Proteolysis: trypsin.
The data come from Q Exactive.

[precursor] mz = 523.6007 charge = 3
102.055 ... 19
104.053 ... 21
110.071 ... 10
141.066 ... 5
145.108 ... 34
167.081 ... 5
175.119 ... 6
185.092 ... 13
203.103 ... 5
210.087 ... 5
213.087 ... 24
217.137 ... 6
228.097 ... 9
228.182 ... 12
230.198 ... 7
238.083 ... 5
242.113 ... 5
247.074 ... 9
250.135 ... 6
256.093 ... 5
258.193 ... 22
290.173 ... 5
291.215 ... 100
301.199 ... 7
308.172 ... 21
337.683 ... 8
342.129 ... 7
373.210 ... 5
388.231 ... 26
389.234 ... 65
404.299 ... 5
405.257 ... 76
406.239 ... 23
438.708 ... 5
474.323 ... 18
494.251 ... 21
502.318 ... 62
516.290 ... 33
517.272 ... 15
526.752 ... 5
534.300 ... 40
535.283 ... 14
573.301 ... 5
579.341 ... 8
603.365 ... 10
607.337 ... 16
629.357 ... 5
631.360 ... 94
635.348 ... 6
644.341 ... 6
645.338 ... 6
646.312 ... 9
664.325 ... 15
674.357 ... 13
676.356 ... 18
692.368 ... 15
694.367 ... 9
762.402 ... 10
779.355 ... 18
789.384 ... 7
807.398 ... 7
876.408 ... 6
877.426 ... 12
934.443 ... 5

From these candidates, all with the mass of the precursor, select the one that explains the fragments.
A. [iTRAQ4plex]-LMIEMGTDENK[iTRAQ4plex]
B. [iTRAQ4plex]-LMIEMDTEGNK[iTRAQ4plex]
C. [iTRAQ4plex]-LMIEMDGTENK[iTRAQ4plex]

The answer is C, [iTRAQ4plex]-LMIEMDGTENK[iTRAQ4plex]. Matches (b and y ions) = 9 for A, 10 for B and 13 for C.

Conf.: 0.99
Peak annotations:
m/z 291.215: y_1
m/z 631.360: b_4
m/z 405.257: y_2
m/z 389.234: b_2
m/z 502.318: b_3
m/z 534.300: y_3
m/z 145.108: tag ion
m/z 516.290: y_3-H2O
m/z 388.231: y_2-NH3
m/z 258.193: b_1
m/z 104.053: imm. M
m/z 102.055: imm. E
m/z 474.323: a_3
m/z 692.368: y_5
m/z 517.272: y_3-NH3
m/z 674.357: y_5-H2O
m/z 877.426: b_6
m/z 603.365: a_4
m/z 762.402: b_5
m/z 247.074: internal MD
m/z 337.683: y_5-H2O²⁺
m/z 789.384: y_6-H2O
m/z 230.198: a_1
m/z 807.398: y_6
m/z 635.348: y_4
m/z 934.443: b_7